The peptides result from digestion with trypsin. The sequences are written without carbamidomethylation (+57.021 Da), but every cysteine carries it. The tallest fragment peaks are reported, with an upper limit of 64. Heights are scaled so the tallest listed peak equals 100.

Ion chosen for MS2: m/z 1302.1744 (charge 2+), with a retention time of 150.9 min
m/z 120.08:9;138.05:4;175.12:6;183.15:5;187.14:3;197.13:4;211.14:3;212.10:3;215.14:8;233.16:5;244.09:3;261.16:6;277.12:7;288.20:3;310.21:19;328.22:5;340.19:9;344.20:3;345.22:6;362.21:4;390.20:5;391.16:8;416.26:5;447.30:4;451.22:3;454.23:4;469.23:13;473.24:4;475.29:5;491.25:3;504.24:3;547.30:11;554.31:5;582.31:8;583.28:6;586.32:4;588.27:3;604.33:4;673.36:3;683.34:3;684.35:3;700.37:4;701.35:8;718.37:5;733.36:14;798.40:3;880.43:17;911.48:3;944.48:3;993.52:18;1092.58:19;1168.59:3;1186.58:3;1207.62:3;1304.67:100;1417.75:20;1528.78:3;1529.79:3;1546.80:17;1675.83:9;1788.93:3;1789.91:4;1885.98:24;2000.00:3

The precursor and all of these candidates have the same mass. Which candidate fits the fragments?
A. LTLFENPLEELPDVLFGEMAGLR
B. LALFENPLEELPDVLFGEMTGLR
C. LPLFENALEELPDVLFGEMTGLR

A = LTLFENPLEELPDVLFGEMAGLR. b and y ions matched in the spectrum: 23 for A, 3 for B and 4 for C.

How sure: confident
Ions assigned:
m/z 175.12: y(1) +R
m/z 288.20: y(2) +L
m/z 345.22: y(3) +G
m/z 416.26: y(4) +A
m/z 547.30: y(5) +M
m/z 733.36: y(7) +GE
m/z 880.43: y(8) +F
m/z 993.52: y(9) +L
m/z 1092.58: y(10) +V
m/z 1207.62: y(11) +D
m/z 1304.67: y(12) +P
m/z 1417.75: y(13) +L
m/z 1546.80: y(14) +E
m/z 1675.83: y(15) +E
m/z 1788.93: y(16) +L
m/z 1885.98: y(17) +P
m/z 2000.00: y(18) +N
m/z 215.14: b(2) +LT
m/z 328.22: b(3) +L
m/z 475.29: b(4) +F
m/z 604.33: b(5) +E
m/z 718.37: b(6) +N
m/z 1186.58: b(10)
m/z 1528.78: y(14)-H2O
m/z 1529.79: y(14)-NH3
m/z 197.13: b(2)-H2O
m/z 310.21: b(3)-H2O
m/z 586.32: b(5)-H2O
m/z 700.37: b(6)-H2O
m/z 701.35: b(6)-NH3
m/z 798.40: b(7)-NH3
m/z 911.48: b(8)-NH3
m/z 1168.59: b(10)-H2O
m/z 187.14: a(2)
m/z 447.30: a(4)
m/z 183.15: internal PL-CO
m/z 211.14: internal PL
m/z 212.10: internal NP
m/z 233.16: internal LF-CO
m/z 244.09: internal EN
m/z 261.16: internal LF
m/z 277.12: internal FE
m/z 340.19: internal PLE
m/z 344.20: internal TLF-H2O
m/z 362.21: internal TLF
m/z 390.20: internal LFE
m/z 454.23: internal ENPL
m/z 469.23: internal PLEE
m/z 491.25: internal TLFE
m/z 582.31: internal PLEEL
m/z 120.08: imm(F)